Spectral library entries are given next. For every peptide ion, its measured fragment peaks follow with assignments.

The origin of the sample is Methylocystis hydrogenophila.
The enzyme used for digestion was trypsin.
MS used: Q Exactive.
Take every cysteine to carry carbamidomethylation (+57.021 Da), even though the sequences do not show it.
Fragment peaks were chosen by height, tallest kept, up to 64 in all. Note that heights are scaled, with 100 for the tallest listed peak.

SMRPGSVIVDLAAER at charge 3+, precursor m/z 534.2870
112.088	1	Imm-R-NH3
115.088	2	int. AA-CO
120.081	4	?
130.066	2	?
143.081	3	int. AA
157.135	2	?
158.092	3	y_1-NH3
159.091	4	?
169.099	2	int. SV-H2O
175.119	20	y_1
185.165	8	int. VI-CO
187.108	4	int. SV
191.086	2	a_2
201.088	2	int. AE
201.123	7	int. DL-CO
213.160	5	int. VI
215.102	9	int. VD
229.118	3	int. DL
233.166	3	?
269.124	3	?
280.166	2	y_5^2+
287.134	3	y_2-NH3
300.156	3	int. DLA
304.161	5	y_2
328.187	6	int. IVD
335.179	4	?
340.164	2	?
344.184	11	?
349.174	3	b_7-H2O^2+
358.179	12	b_7^2+
375.200	29	y_3
400.725	7	?
414.723	12	b_8^2+
418.223	2	?
429.213	2	y_4-NH3
446.236	63	y_4
464.258	4	b_9^2+
521.771	3	b_10^2+
529.255	1	b_5
559.320	52	y_5
588.293	2	a_6
598.275	8	b_6-H2O
616.286	17	b_6
632.351	2	?
656.337	3	y_6-H2O
657.332	3	?
669.347	2	?
674.347	91	y_6
685.344	3	?
687.360	34	a_7
697.349	2	b_7-H2O
714.371	2	?
715.355	100	b_7
731.386	2	?
755.401	4	y_7-H2O
773.415	61	y_7
800.444	25	a_8
821.459	2	?
824.455	2	?
828.439	59	b_8
886.496	10	y_8
899.510	3	a_9
927.509	5	b_9
1042.533	24	b_10
ID confidence: 0.85
Runners-up: AM(ox)RPGSVIVDLAAER - 0.15